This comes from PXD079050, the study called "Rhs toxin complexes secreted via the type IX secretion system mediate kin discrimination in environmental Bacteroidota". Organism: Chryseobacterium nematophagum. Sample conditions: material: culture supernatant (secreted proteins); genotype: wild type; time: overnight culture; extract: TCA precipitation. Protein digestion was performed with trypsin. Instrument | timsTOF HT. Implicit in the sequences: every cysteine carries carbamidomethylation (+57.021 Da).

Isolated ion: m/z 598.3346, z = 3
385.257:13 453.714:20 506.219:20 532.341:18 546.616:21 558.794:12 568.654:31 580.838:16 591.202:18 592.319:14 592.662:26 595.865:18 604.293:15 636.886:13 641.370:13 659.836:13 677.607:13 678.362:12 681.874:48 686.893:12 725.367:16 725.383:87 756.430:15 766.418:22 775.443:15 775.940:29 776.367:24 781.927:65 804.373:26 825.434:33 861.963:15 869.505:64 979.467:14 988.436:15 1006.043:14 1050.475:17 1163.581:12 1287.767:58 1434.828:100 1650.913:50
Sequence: AATN[+0.9840]FPFKDGIVLITGK (toss-up, 50%)
Neutral mass: 1791.982 Da
Annotated peaks: 1434.83 y13; 1287.77 y12; 1650.91 y15; 592.66 prec-NH3(3+); 766.42 y14-H2O(2+); 506.22 b5; 595.87 y11(2+); 1050.48 b10; 775.44 y14(2+); 592.32 prec-H2O(3+); 1163.58 b11